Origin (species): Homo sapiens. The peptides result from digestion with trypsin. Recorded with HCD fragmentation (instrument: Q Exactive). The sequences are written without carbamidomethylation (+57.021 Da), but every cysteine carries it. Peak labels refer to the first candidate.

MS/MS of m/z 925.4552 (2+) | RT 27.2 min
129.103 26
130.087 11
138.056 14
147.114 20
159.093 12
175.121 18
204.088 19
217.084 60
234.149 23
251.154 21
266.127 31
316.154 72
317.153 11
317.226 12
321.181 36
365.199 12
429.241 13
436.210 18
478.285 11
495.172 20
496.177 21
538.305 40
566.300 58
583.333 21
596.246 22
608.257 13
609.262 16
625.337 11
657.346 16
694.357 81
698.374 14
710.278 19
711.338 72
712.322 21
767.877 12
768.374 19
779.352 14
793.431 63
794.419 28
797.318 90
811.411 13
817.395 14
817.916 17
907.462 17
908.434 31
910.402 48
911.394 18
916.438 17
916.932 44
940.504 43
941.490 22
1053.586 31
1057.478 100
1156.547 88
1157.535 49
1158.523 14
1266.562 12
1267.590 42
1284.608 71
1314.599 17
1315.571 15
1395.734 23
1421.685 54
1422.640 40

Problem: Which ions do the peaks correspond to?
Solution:
ion	m/z
y1 +K	147.114
y2 +S	234.149
y3 +S	321.181
y4 +D	436.210
y5 +C	596.246
y6 +N	710.278
y7 +S	797.318
y8 +I	910.402
y9 +F	1057.478
y10 +V	1156.547
y11 +Q	1284.608
y12 +H	1421.685
y12++	711.338
y13++ +L	767.877
b2 +SE	217.084
b3 +V	316.154
b4 +L	429.241
b5 +H	566.300
b6 +Q	694.357
b7 +V	793.431
b8 +F	940.504
b9 +I	1053.586
y1-H2O	129.103
y1-NH3	130.087
y11-NH3	1267.590
a5	538.305
p-H2O++	916.438
p-NH3++	916.932
int(LH)	251.154
int(HQ)	266.127
int(HQV)	365.199
int(VLHQ)	478.285
y13++ M+1	768.374

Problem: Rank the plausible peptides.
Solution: SEVLHQVFISNCDSSK (confidence 0.99)

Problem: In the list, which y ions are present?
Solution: y1, y2, y3, y4, y5, y6, y7, y8, y9, y10, y11, y12 and y13.

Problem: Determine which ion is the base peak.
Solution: m/z 1057.478 is assigned as y9, that is, the last 9 residues (FISNCDSSK), charge 1+.

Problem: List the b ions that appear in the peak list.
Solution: b2, b3, b4, b5, b6, b7, b8 and b9.

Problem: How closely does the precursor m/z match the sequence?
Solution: The deviation from the calculated m/z of 925.4411 is +15.3 ppm.